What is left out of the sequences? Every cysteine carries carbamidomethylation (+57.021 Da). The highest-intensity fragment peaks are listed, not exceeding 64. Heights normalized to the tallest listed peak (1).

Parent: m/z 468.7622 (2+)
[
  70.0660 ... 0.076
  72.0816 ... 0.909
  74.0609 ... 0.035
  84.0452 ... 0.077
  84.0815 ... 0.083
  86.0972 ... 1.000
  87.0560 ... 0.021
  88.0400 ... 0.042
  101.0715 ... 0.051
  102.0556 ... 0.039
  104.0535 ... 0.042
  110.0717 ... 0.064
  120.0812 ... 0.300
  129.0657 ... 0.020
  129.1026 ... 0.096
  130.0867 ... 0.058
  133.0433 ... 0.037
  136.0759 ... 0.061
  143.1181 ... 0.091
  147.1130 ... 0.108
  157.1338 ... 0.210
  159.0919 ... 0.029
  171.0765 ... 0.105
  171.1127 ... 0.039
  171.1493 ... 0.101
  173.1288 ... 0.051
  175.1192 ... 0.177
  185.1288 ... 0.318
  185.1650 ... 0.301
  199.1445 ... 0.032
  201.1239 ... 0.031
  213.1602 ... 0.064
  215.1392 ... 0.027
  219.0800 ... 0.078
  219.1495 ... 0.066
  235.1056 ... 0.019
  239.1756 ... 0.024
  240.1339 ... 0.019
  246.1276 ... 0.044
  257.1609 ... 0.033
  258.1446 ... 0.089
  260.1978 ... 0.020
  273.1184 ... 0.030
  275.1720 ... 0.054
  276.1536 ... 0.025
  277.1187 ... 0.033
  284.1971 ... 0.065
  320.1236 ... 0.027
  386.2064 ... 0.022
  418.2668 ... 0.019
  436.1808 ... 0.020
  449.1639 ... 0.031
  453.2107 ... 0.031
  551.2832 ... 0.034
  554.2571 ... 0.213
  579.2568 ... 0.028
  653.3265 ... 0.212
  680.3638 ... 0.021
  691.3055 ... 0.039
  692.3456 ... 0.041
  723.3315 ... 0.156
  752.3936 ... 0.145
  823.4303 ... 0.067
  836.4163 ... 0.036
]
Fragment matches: 175.1192 is y1 +R; 453.2107 is y3 +YD; 554.2571 is y4 +T; 653.3265 is y5 +V; 752.3936 is y6 +V; 823.4303 is y7 +A; 185.1288 is b2 +LA; 284.1971 is b3 +V; 273.1184 is y2-NH3; 436.1808 is y3-NH3; 157.1338 is a2; 143.1181 is internal-AV-CO; 171.1127 is internal-AV; 171.1493 is internal-VV-CO; 173.1288 is internal-VT-CO; 199.1445 is internal-VV; 201.1239 is internal-VT; 72.0816 is imm V; 74.0609 is imm T; 86.0972 is imm L/I; 88.0400 is imm D; 136.0759 is imm Y
Sequence: LAVVTYDR
Est. probability: 99%
Chemical formula: C42H69N11O13
Calculated mass: 935.5076 Da
Mass error: +2.4 ppm
Explained intensity: 60%
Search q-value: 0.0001
Measured neutral mass: 935.510 Da

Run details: Protease used: trypsin. Fragmentation: HCD.